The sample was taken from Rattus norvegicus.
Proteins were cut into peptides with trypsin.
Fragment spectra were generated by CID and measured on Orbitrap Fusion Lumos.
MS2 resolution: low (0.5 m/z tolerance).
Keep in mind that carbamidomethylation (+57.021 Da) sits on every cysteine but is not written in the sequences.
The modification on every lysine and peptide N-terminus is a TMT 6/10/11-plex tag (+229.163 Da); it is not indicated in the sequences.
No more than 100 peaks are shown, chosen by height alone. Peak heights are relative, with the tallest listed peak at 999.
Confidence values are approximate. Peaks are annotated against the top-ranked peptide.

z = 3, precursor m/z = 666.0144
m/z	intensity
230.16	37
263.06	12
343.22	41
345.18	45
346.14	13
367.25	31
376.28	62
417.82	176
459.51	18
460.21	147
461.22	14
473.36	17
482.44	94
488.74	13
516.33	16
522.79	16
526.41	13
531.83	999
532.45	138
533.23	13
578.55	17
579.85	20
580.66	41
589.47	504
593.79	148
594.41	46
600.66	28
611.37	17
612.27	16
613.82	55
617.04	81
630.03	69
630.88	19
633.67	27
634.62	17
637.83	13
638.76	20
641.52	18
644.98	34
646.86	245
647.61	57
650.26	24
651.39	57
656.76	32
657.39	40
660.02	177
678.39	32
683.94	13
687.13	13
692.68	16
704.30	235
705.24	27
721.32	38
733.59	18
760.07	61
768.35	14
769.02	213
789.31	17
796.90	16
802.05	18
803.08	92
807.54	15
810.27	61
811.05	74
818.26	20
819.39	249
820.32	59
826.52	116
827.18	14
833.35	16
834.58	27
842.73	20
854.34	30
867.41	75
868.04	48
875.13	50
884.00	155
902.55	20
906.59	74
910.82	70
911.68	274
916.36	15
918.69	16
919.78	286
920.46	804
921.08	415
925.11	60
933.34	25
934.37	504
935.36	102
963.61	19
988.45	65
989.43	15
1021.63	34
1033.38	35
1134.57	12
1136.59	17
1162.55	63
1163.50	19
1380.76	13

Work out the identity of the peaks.
345.18 b1 | 367.25 y2 2+ | 376.28 y1 | 417.82 y3 2+ | 460.21 b2 | 461.22 b2 isotope | 482.44 y4 2+ | 531.83 y5 2+ | 589.47 y6 2+ | 646.86 y7 2+ | 660.02 p-H2O 3+ | 704.30 b4 | 705.24 b4 isotope | 760.07 y9-H2O 2+ | 769.02 y9 2+ | 811.05 b10 2+ | 819.39 b5 | 820.32 b5 isotope | 826.52 y10 2+ | 834.58 y3 | 934.37 b6 | 935.36 b6 isotope | 1033.38 b7 | 1162.55 b8 | 1163.50 b8 isotope

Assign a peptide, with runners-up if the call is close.
1. DDEDDDVETKK	99%

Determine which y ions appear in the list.
y1, y2, y3, y4, y5, y6, y7, y9 and y10.

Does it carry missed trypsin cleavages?
1, on the C-terminal side of K10.